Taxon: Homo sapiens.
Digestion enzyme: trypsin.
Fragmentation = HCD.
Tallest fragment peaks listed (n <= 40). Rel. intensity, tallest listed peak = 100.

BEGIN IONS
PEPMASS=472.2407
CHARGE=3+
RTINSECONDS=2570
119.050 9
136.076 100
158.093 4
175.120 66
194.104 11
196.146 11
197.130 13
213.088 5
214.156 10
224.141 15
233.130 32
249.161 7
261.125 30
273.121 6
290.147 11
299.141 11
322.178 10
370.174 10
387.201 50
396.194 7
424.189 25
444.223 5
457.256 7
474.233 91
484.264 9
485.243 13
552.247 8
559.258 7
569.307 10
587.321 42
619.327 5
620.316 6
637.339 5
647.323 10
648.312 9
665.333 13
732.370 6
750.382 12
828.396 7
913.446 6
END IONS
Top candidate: QLPYYYLSPDR
Certainty: very high
Runners-up: none in contention
Mods: none
Monoisotopic mass: 1413.6929 Da
Cleavages seen: 7 of 10
Protein: Polyunsaturated fatty acid 5-lipoxygenase (ALOX5, P09917)
Stretches of unproven order: Q1-Y4
Peak identities: [(136.08, "immonium Y"), (474.23, "y4"), (175.12, "y1"), (387.20, "y3"), (587.32, "y5"), (233.13, "int. PY-CO"), (261.13, "int. PY"), (424.19, "int. PYY"), (224.14, "b2-H2O"), (485.24, "b4-NH3"), (665.33, "b5"), (750.38, "y6"), (194.10, "y3 2+"), (290.15, "y2"), (370.17, "y3-NH3"), (569.31, "y5-H2O"), (647.32, "b5-H2O"), (322.18, "b3-NH3"), (214.16, "a2"), (648.31, "b5-NH3"), (828.40, "b6"), (273.12, "y2-NH3"), (732.37, "y6-H2O"), (913.45, "y7"), (213.09, "int. PD"), (637.34, "a5"), (158.09, "y1-NH3")]